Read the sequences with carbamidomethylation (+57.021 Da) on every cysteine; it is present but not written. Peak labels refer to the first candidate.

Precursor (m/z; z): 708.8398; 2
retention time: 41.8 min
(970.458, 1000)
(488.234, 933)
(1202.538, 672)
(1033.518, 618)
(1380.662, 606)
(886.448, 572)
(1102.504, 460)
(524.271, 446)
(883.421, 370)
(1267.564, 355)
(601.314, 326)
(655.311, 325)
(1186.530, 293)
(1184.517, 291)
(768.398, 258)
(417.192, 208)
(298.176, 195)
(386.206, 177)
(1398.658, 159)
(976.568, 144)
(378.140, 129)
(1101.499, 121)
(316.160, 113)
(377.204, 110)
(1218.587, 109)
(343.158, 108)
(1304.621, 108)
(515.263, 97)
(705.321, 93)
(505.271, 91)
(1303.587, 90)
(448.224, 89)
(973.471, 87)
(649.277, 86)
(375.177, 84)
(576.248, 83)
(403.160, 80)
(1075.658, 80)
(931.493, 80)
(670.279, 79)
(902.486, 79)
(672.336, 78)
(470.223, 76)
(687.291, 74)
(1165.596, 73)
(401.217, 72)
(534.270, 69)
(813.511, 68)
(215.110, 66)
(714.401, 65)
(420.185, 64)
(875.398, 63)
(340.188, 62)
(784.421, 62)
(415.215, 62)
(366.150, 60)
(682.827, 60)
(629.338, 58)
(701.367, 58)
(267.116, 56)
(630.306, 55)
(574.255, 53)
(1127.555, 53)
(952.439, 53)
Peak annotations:
377.204: y3
524.271: y4
655.311: y5
768.398: y6
883.421: y7
970.458: y8
1101.499: y9
1202.538: y10
1303.587: y11
649.277: b6
952.439: y8-H2O
1184.517: y10-H2O
298.176: b3-H2O
875.398: b8-H2O
Assignment: LTTMSDLMFETK (0.99)
Formula: C61H101N13O21S2 | Monoisotopic mass: 1415.6676 Da | Share of listed intensity explained: 34% | Bond coverage: 9 of 11 | Protein's organism: Flavobacterium johnsoniae | Stretches of unproven order: E10-K12

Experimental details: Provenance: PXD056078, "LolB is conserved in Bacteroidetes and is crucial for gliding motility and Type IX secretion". The biological source of the sample is Flavobacterium johnsoniae. The proteins underwent trypsin digestion. Spectra were acquired on timsTOF Pro.